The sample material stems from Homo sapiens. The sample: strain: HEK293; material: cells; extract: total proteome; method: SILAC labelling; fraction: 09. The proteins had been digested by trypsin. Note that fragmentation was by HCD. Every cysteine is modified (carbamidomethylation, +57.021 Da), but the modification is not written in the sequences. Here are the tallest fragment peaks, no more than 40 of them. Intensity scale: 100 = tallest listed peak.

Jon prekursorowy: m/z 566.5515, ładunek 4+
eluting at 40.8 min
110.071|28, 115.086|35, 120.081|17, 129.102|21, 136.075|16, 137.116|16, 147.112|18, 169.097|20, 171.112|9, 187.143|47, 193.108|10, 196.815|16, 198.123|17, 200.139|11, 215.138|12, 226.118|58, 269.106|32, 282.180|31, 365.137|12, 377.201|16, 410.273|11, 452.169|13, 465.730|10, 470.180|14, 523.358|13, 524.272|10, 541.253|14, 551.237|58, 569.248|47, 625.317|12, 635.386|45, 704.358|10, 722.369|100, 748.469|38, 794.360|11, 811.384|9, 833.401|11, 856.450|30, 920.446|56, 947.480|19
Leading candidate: HMNSVPQKPALIPQPTFTEK
Confidence: very high, 99%
Modifications: none
Chemical formula: C102H163N27O29S
Monoisotopic mass: 2262.1831 Da
Mass error: -2.7 ppm
Bond coverage: 10 of 19
From protein: Nuclear pore complex protein Nup107 (NUP107, P57740)
Protein positions: 766-785
Species: Homo sapiens
Observed mass: 2262.177 Da
Residues the ladder does not order: H1-M2, N3-S4, P6-Q7, K8-I12, P13-Q14, T18-E19
Peak annotations:
722.369 y6
226.118 int PQ
551.237 b5-H2O
569.248 b5
635.386 int PQKPAL
269.106 b2
282.180 int PAL
110.071 imm. H
129.102 y1-H2O
169.097 int PA
947.480 y8
147.112 y1
120.081 imm. F
198.123 int PQ-CO
377.201 y3
470.180 b4
541.253 a5
452.169 b4-H2O
625.317 y5
365.137 b3-H2O
410.273 int KPAL
794.360 b7
833.401 y7-NH3
704.358 y6-H2O
524.272 y4
465.730 y8-NH3^2+